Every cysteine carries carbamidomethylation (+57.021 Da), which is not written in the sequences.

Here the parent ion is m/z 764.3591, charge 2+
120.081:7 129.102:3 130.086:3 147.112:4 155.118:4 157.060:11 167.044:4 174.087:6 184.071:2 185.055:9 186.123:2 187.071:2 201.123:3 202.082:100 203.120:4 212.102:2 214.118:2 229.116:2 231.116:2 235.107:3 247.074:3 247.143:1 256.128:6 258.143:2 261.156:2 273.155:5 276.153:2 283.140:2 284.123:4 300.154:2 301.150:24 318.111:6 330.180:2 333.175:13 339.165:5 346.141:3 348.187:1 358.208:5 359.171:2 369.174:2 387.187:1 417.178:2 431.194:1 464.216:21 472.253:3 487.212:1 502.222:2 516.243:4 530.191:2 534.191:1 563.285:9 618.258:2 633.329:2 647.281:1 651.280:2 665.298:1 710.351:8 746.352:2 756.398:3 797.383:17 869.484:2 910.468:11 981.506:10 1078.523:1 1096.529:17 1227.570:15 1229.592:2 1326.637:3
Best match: SNVMDALSFVMGEK [0.99]
Mods: none
Formula: C65H106N16O22S2
Cleavages seen: 12 of 13
Protein match: Structural maintenance of chromosomes protein 1B (Smc1b, Q920F6)
Organism: Mus musculus
Order not fixed by the main ion series: S1-N2
Peaks accounted for: 202.082: b2, 301.150: b3, 464.216: y4, 797.383: y7, 1096.529: y10, 1227.570: y11, 333.175: y3, 910.468: y8, 981.506: y9, 185.055: b2-NH3, 563.285: y5, 710.351: y6, 120.081: immonium F, 318.111: internal MDA, 174.087: a2, 273.155: a3, 203.120: internal VM-CO, 147.112: y1, 284.123: b3-NH3, 235.107: internal SF, 129.102: y1-H2O, 1326.637: y12, 346.141: internal VMD, 247.074: internal MD, 130.086: y1-NH3, 201.123: internal LS, 186.123: internal NV-CO, 258.143: y2-H2O, 231.116: internal VM, 300.154: internal DAL, 187.071: internal DA, 184.071: b2-H2O, 276.153: y2, 618.258: b6, 417.178: internal VMDA, 214.118: internal NV, 283.140: b3-H2O, 530.191: b5-NH3, 431.194: internal MDAL, 387.187: internal DALS, 247.143: internal FV, 1078.523: y10-H2O

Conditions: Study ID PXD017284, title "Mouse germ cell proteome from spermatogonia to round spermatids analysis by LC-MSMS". The biological source of the sample is Mus musculus. Sample details: material: male germ cells; fraction: fraction 4. The protease here was trypsin. Recorded with HCD fragmentation (instrument: Q Exactive HF).